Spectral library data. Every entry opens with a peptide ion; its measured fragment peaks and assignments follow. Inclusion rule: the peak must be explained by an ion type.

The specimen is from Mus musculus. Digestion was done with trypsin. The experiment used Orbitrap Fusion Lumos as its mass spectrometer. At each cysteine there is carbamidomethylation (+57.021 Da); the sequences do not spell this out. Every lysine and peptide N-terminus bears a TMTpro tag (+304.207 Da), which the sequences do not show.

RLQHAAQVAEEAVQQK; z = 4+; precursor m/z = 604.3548
101.071(18) = imm. Q
102.056(27) = imm. E
110.072(78) = imm. H
201.088(10) = int AE
305.216(24) = intact tag
370.556(15) = b7+++
451.322(67) = y1
455.784(9) = b5++
491.302(25) = b6++
555.335(100) = b7++
561.370(9) = y2-H2O
562.356(19) = y2-NH3
579.387(22) = y2
640.386(41) = b9++
690.415(16) = y3-NH3
704.904(63) = b10++
769.426(57) = b11++
804.946(13) = b12++
Match confidence: 0.98

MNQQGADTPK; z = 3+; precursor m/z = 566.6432
101.071(30) = imm. Q
217.083(17) = int DT
274.691(33) = y2++
305.216(26) = intact tag
345.144(5) = int GADT
408.264(11) = a1
436.257(66) = b1
451.321(64) = y1
522.306(7) = a2
548.375(100) = y2
550.300(54) = b2
649.429(12) = y3
650.368(12) = a3
678.359(38) = b3
764.449(8) = y4
778.425(6) = a4
806.418(10) = b4
863.437(10) = b5
Match confidence: 0.99

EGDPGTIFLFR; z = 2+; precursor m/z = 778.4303
120.081(8) = imm. F
175.120(10) = y1
238.120(4) = int PGT-H2O
256.130(4) = int PGT
261.162(2) = int IF
305.163(3) = y2-NH3
305.218(3) = intact tag
322.189(2) = y2
369.215(2) = int PGTI
434.258(4) = b1
516.287(4) = int PGTIF
565.312(2) = y4-NH3
582.347(2) = y4
606.307(20) = b3
629.370(3) = int PGTIFL
843.420(4) = b6-H2O
861.430(4) = b6
932.540(3) = y8-H2O
933.528(6) = y8-NH3
950.549(100) = y8
974.516(2) = b7
1122.590(3) = y10
Match confidence: 0.99

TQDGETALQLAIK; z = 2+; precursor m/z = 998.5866
305.217(44) = intact tag
406.263(41) = b1
451.322(100) = y1
534.327(20) = b2
564.409(39) = y2
635.445(48) = y3
649.355(49) = b3
748.536(34) = y4
835.407(33) = b5
876.593(28) = y5
936.466(55) = b6
989.685(23) = y6
1007.511(70) = b7
1120.587(54) = b8
1248.641(43) = b9
1361.743(30) = b10
1432.739(17) = b11
Match confidence: 0.99